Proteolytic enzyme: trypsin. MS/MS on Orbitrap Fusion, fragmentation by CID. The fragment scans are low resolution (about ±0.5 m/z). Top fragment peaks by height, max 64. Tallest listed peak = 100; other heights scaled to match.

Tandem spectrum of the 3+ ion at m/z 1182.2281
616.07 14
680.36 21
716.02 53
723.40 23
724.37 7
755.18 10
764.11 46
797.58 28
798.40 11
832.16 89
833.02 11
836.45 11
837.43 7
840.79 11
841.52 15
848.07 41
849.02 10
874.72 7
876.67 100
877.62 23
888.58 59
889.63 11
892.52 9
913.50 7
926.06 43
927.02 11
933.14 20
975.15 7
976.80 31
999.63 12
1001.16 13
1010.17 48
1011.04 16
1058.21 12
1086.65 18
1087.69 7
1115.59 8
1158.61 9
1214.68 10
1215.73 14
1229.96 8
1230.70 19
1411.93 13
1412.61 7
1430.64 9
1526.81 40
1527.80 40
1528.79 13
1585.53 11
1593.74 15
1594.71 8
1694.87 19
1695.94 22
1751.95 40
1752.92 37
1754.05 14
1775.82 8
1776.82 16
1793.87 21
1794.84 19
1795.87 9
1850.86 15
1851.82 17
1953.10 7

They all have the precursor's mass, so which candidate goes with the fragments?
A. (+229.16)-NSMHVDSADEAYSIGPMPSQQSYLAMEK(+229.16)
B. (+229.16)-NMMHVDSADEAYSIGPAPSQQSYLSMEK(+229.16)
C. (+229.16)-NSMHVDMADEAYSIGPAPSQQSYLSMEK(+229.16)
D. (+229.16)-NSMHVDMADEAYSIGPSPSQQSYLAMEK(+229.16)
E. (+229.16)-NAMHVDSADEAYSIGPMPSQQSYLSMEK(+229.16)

(C)
Number of matched b and y ions: 5 for A, 31 for B, 33 for C, 23 for D and 14 for E.

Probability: 99%
Identified fragments:
m/z 616.07: b9++
m/z 680.36: b10++
m/z 716.02: b11++
m/z 723.40: y4
m/z 724.37: y4 M+1
m/z 764.11: y11++
m/z 797.58: b12++
m/z 836.45: y5
m/z 837.43: y5 M+1
m/z 848.07: y13++
m/z 876.67: y14++
m/z 888.58: b14-H2O++
m/z 913.50: b6
m/z 926.06: b15++
m/z 933.14: y15++
m/z 976.80: y16++
m/z 999.63: y6
m/z 1001.16: b17-H2O++
m/z 1010.17: b17++
m/z 1058.21: y17++
m/z 1086.65: y7
m/z 1087.69: y7 M+1
m/z 1115.59: b8
m/z 1214.68: y8
m/z 1215.73: y20++
m/z 1229.96: b21++
m/z 1230.70: b9
m/z 1411.93: b24++
m/z 1430.64: b11
m/z 1526.81: y11
m/z 1527.80: y11 M+1
m/z 1585.53: b27++
m/z 1593.74: b12
m/z 1594.71: b12 M+1
m/z 1694.87: y13
m/z 1695.94: y13 M+1
m/z 1751.95: y14
m/z 1752.92: y14 M+1
m/z 1775.82: b14-H2O
m/z 1776.82: b14-NH3
m/z 1793.87: b14
m/z 1794.84: b14 M+1
m/z 1850.86: b15
m/z 1851.82: b15 M+1